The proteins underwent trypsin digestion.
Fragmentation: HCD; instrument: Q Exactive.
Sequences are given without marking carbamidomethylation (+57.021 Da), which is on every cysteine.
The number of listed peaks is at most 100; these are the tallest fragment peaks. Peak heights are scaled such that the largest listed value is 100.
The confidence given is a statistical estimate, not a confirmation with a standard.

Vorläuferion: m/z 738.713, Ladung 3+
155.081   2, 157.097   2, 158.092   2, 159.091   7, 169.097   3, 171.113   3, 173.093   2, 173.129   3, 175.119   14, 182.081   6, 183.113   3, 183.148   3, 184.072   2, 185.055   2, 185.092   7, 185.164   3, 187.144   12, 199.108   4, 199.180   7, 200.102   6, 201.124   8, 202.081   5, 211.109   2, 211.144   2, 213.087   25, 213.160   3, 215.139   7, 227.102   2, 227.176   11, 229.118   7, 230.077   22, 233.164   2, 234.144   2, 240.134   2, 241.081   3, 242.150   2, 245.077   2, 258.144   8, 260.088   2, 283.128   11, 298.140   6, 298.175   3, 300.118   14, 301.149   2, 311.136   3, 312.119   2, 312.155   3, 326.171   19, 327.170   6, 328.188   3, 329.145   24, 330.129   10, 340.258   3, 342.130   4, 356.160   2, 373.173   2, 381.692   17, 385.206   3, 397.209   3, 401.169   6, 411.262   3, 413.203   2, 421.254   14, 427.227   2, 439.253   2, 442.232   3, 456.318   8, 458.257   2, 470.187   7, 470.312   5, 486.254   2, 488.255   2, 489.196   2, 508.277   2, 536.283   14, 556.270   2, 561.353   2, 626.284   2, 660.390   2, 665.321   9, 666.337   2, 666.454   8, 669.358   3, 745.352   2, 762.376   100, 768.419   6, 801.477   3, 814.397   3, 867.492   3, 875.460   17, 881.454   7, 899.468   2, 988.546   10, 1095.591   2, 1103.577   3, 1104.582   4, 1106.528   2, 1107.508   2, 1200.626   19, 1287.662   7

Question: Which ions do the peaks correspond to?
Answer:
  762.376 y6
  213.087 internal PD
  329.145 b3
  230.077 b2
  326.171 internal PDL
  1200.626 y10
  875.460 y7
  381.692 y6^2
  175.119 y1
  536.283 y4
  421.254 y3
  300.118 internal SPD
  227.176 internal LL
  988.546 y8
  665.321 y5
  201.124 internal SL
  258.144 internal SLG
  199.180 internal LL-28
  1287.662 y11
  185.092 internal SP
  229.118 internal LD
  202.081 a2
  342.130 internal PED
  1104.582 y9 M+1
  199.108 internal PE-28
  298.175 internal ISP
  171.113 internal LG
  185.164 internal VL-28
  814.397 b8
  328.188 internal DVL
  1103.577 y9
  183.148 internal LP-28
  213.160 internal VL
  311.136 b3-18
  173.129 internal SL-28
  442.232 b4
  183.113 internal SL-18
  413.203 internal ISPD
  227.102 internal PE
  301.149 a3
  240.134 internal SLG-18
  312.119 b3-17
  489.196 internal PEDF
  158.092 y1-17
  373.173 internal DSLG
  439.253 internal PDLL
  245.077 internal ED
  211.144 internal LP
  157.097 internal SP-28
  626.284 b6-18
  745.352 y6-17

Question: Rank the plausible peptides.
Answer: NDVLDSLGISPDLLPEDFVR
ID confidence: secure, 99%

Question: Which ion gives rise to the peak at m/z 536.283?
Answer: That's y4 at m/z 536.283, in other words the last 4 residues (DFVR), charge 1+.

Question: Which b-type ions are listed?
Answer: b2, b3, b4 and b8.